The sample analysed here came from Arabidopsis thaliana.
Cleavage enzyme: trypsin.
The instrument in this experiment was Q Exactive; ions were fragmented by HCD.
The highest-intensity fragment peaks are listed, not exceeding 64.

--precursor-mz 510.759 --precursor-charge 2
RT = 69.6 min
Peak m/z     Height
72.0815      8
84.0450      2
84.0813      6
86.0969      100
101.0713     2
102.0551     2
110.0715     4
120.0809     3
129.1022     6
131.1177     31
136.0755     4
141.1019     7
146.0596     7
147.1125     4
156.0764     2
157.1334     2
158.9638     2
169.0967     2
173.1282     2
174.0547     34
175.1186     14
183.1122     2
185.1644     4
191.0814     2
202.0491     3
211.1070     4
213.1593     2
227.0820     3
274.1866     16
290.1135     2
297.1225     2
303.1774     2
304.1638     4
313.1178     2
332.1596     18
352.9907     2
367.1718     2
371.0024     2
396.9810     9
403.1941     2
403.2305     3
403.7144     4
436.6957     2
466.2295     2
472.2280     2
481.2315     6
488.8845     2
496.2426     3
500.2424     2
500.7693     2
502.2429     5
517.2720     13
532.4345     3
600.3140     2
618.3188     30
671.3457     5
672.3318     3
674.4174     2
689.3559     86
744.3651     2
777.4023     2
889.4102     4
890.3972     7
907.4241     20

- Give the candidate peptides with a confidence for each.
  LW(+31.99)ATNEVR
Match confidence: strong

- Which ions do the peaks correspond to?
  72.0815,Imm-V
84.0450,Imm-E-H2O
86.0969,Imm-L/I
102.0551,Imm-E
175.1186,y1
274.1866,y2
290.1135,W(+31.99)A internal
304.1638,a2
332.1596,b2
403.1941,b3
403.2305,y3
500.2424,y4-NH3
502.2429,precursor-NH3^2+
517.2720,y4
600.3140,y5-H2O
618.3188,y5
671.3457,y6-H2O
672.3318,y6-NH3
689.3559,y6
889.4102,y7-H2O
890.3972,y7-NH3
907.4241,y7

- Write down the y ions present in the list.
  y1, y2, y3, y4, y5, y6 and y7.